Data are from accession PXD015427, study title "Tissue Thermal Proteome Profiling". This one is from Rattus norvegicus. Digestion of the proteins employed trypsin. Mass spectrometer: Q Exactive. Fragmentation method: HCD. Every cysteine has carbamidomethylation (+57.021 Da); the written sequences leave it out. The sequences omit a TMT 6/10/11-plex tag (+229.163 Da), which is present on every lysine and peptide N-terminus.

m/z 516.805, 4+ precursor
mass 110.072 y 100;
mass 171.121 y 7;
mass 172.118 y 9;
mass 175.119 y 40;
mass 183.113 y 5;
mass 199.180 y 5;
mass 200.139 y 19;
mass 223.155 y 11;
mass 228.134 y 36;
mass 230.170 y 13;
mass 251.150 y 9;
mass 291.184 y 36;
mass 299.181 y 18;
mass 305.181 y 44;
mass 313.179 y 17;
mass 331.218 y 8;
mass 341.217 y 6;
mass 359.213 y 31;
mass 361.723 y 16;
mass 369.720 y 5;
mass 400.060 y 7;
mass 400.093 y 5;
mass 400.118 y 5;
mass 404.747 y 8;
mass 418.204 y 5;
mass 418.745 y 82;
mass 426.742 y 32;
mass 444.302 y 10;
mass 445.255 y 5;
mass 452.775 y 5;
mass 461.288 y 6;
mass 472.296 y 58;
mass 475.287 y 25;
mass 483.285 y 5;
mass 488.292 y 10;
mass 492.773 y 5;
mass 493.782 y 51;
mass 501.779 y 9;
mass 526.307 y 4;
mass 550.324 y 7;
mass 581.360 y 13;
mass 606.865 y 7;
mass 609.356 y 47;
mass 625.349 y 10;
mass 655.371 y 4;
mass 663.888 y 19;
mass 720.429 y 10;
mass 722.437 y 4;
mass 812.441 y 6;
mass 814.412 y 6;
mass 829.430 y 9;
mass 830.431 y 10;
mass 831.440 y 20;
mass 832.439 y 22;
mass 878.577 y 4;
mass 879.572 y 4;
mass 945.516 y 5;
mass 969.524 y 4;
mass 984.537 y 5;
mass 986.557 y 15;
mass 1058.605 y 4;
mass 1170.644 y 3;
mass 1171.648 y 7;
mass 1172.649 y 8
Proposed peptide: ELH[+15.9949]INLIPNKQDR - 65%
Marked peaks:
  175.119 y1
  418.204 y3
  445.255 y5^2+
  986.557 y6
  493.782 y6^2+
  550.324 y7^2+
  606.865 y8^2+
  663.888 y9^2+
  720.429 y10^2+
  359.213 b1
  472.296 b2
  625.349 b3
  313.179 b3^2+
  369.720 b4^2+
  426.742 b5^2+
  483.285 b6^2+
  969.524 y6-17
  655.371 y9-17^2+
  331.218 a1
  444.302 a2
  200.139 internal-IN-28
  228.134 internal-IN
  341.217 internal-INL
  812.441 internal-PNKQD
  110.072 imm. H
  230.170 tag ion